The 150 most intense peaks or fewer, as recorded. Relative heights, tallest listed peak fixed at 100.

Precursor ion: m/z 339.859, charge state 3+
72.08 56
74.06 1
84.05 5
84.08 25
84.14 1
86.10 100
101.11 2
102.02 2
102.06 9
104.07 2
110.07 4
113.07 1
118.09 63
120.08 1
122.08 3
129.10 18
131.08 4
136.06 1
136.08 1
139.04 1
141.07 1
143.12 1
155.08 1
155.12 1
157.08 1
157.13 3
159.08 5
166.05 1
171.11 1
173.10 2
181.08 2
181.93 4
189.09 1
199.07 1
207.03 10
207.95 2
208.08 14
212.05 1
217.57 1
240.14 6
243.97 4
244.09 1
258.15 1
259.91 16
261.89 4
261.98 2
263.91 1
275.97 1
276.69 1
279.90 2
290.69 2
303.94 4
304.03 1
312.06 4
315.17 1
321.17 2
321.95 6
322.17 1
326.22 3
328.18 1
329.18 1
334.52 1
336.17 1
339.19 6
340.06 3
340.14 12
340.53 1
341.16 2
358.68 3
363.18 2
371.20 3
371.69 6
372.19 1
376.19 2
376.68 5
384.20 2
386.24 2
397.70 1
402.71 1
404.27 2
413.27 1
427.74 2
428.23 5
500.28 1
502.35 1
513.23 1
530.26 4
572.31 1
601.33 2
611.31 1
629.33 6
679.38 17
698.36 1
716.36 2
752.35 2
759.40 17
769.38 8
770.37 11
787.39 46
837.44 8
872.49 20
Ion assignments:
- y1, 118.09
- b2, 258.15
- b3, 386.24
- b4, 500.28
- b5, 629.33
- b5^2, 315.17
- b6, 716.36
- b6^2, 358.68
- b7, 787.39
- b2-H2O, 240.14
- b5-H2O, 611.31
- b6-H2O, 698.36
- b7-H2O, 769.38
- b7-NH3, 770.37
- a1, 101.11
- a5, 601.33
- a7, 759.40
- int(SA-CO), 131.08
- int(SA-H2O), 141.07
- int(SA), 159.08
- int(NE), 244.09
- int(EKN), 372.19
- imm E-H2O, 84.05
- imm K-NH3, 84.08
- imm L/I, 86.10
- imm E, 102.06
Leading candidate: KEKNESAIV
Confidence: almost certain
Formula: C43H76N12O16
Share of listed intensity explained: 51%
Backbone bonds with an ion: 7 of 8
Source protein: Serine/threonine-protein phosphatase 6 regulatory subunit 3 (PPP6R3, Q5H9R7)
Protein positions: 258-266
Residues whose order the peaks leave open: K1-E2

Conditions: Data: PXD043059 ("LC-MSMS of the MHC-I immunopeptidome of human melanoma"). The sample is from Homo sapiens. Experimental condition: extract: MHC class I immunoprecipitated peptides. Prep note: protease digestion skipped. Spectrometer: orbitrap.